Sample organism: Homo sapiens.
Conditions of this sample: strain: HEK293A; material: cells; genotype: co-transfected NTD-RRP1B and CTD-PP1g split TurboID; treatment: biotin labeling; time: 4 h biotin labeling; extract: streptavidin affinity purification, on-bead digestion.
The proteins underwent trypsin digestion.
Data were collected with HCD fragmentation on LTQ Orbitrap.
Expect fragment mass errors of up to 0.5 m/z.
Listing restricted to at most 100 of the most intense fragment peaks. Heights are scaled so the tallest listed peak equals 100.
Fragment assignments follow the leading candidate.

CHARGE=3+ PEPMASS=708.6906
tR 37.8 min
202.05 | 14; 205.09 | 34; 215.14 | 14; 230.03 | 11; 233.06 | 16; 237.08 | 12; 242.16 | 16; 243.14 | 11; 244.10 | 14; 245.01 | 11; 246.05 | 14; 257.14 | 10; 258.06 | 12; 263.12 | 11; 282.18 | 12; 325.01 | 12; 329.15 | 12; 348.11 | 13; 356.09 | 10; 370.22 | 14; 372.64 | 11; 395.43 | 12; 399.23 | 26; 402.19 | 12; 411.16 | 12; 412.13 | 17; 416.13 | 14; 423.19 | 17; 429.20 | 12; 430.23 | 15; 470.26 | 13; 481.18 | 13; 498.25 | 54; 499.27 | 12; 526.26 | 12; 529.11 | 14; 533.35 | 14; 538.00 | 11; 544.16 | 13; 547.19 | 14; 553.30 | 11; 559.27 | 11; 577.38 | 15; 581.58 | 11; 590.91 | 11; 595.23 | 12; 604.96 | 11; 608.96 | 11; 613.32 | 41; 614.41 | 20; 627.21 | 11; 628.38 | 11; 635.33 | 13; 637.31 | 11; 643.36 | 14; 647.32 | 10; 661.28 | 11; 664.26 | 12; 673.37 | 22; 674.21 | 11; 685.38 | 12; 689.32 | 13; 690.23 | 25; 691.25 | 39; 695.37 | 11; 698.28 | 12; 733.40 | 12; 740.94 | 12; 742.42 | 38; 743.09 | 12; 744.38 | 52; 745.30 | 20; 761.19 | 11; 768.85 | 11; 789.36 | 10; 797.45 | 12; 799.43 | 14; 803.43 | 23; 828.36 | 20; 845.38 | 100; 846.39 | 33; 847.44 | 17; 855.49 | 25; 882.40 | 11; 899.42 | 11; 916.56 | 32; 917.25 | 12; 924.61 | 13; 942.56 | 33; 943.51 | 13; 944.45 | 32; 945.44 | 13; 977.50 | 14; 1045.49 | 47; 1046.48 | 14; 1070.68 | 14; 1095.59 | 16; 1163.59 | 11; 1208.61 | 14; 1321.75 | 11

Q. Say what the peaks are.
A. 399.23 is y3 +HSR, 498.25 is y4 +V, 613.32 is y5 +D, 744.38 is y6 +M, 845.38 is y7 +T, 944.45 is y8 +V, 1045.49 is y9 +T, 1208.61 is y10 +Y, 604.96 is y10(2+), 1321.75 is y11 +L, 661.28 is y11(2+), 789.36 is y13(2+) +KQ, 233.06 is b2 +TM, 547.19 is b5 +NSL, 803.43 is b7 +KQ, 402.19 is b7(2+), 916.56 is b8 +L, 590.91 is b10(2+) +YT, 691.25 is b12(2+) +VT, 244.10 is y2-H2O, 828.36 is y7-NH3, 329.15 is b3-H2O, 416.13 is b4-H2O, 899.42 is b8-NH3, 205.09 is a2, 647.32 is a6, 499.27 is y4 13C, 614.41 is y5 13C, 745.30 is y6 13C, 846.39 is y7 13C, 945.44 is y8 13C, 1046.48 is y9 13C

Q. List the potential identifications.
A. TMNSLKQLYTVTMDVHSR 0.99

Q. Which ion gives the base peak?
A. m/z 845.38 = y7; the last 7 residues (TMDVHSR), charge 1+.

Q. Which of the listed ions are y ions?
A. y3, y4, y5, y6, y7, y8, y9, y10, y11 and y13.